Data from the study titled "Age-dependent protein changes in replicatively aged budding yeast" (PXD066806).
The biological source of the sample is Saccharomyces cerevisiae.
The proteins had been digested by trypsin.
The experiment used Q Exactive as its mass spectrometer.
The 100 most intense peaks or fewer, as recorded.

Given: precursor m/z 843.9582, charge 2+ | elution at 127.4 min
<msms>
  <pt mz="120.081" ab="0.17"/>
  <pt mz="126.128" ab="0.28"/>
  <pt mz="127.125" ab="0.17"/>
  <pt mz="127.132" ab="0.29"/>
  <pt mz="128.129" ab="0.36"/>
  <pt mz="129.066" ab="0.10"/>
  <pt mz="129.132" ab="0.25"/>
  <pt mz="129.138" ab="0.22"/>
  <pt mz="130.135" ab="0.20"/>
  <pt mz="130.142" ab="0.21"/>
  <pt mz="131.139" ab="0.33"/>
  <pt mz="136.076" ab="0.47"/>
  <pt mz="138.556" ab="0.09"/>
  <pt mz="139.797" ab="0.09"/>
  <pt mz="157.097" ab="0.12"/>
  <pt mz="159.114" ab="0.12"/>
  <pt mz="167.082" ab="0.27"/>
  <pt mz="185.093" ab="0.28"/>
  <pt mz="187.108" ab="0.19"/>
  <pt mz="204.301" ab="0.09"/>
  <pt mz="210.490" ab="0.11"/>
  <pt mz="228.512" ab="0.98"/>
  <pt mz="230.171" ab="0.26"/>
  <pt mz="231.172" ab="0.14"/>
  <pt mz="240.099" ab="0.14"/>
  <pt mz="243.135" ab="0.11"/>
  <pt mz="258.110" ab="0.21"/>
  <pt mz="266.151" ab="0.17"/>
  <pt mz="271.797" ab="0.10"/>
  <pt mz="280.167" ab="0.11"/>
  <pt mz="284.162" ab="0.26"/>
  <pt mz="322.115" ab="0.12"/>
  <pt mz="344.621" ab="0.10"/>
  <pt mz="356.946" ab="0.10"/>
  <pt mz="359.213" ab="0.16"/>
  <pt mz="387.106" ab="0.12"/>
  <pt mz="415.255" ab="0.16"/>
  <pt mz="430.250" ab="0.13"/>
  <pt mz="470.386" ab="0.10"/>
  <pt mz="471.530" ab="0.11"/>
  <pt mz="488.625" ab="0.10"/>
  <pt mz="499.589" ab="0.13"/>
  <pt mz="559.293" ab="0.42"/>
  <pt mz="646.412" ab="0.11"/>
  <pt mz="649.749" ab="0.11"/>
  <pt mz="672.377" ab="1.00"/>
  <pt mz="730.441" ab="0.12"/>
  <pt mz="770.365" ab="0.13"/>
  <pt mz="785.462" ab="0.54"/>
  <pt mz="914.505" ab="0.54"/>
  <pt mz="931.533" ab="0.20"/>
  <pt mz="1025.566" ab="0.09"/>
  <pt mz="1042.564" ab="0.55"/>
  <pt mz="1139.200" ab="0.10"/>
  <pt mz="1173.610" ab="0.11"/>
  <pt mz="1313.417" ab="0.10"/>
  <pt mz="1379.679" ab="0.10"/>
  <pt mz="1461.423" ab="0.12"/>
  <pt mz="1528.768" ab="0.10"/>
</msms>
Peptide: (tmt)-EAELLEQMVPSVL, 0.99
Formula: C72[13C]4H128N15[15N]O24S
Theoretical neutral mass: 1685.9113 Da
Error: -5.6 ppm
Cleavages seen: 9 of 12
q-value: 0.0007
Protein: Coatomer subunit beta (SEC26, P41810)
Protein's organism: Saccharomyces cerevisiae
Measured neutral mass: 1685.902 Da
Peptide ends: one end was not made by the enzyme
Stretches of unproven order: P10-L13
Assigned peaks: tag reporter at 126.128; tag reporter at 127.125; tag reporter at 127.132; tag reporter at 128.129; tag reporter at 129.132; tag reporter at 129.138; tag reporter at 130.135; tag reporter at 130.142; tag reporter at 131.139; intact tag at 230.171; int(VPS-18) at 266.151; int(VPS) at 284.162; b1 at 359.213; y4 at 415.255; b2 at 430.250; b3 at 559.293; b4 at 672.377; b5 at 785.462; b6 at 914.505; b7 at 1042.564; b8 at 1173.610